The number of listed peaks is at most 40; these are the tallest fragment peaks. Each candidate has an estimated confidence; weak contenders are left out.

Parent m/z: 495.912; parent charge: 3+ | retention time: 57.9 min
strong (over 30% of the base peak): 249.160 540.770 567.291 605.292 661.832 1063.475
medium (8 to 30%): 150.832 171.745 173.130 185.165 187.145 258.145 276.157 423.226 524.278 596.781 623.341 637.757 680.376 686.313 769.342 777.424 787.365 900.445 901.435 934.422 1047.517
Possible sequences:
#1 YLEDRGEVTFEK: 99%
Mods: none
Molecular formula: C66H100N16O23
Share of listed intensity explained: 61%
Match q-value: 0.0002
Protein match: Beta-adrenergic receptor kinase 1 (Grk2, Q99MK8)
Precursor neutral mass: 1484.714 Da
Order not shown by the fragments: D4-E7, E11-K12
Assignments: 249.160: a2; 258.145: y2-H2O; 276.157: y2; 423.226: y3; 524.278: y4; 540.770: y9(2+); 596.781: b10-H2O(2+); 605.292: y10(2+); 623.341: y5; 661.832: y11(2+)

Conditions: Sample organism: Mus musculus. Enzymatic digestion was performed using trypsin. Precursors were fragmented using HCD; instrument: Orbitrap Exploris 480.